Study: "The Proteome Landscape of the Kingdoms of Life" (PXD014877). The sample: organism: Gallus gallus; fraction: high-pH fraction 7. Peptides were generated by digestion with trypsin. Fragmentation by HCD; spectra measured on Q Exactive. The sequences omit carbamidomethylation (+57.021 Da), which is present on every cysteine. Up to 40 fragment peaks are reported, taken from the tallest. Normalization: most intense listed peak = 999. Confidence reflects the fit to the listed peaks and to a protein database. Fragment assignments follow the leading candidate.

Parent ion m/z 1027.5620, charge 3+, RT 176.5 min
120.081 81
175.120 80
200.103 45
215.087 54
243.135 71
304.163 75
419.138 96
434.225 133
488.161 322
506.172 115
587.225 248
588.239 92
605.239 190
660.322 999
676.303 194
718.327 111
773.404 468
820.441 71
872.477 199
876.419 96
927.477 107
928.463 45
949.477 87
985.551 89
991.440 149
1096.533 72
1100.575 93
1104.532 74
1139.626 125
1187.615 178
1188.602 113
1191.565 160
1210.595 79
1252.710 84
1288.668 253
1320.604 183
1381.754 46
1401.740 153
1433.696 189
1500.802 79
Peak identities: 434.225 = y4, 660.322 = y6 +PE, 773.404 = y7 +L, 872.477 = y8 +V, 985.551 = y9 +L, 1100.575 = y10 +D, 1187.615 = y11 +S, 1288.668 = y12 +T, 1401.740 = y13 +I, 1500.802 = y14 +V, 927.477 = b9, 1139.626 = b11 +VL, 1252.710 = b12 +L, 1381.754 = b13 +E, 200.103 = int(AQ), 243.135 = int(LE)
First choice: GLIDQETGLVLLEAQVITSDLVLPETGEK
Assignment confidence: 99%
PTMs: none; Share of listed intensity explained: 51%; Protein match: Microtubule actin crosslinking factor 1 (MACF1, A0A8V0Z4R2); Position in protein: 1562-1590; Organism: Gallus gallus; Observed mass: 3079.664 Da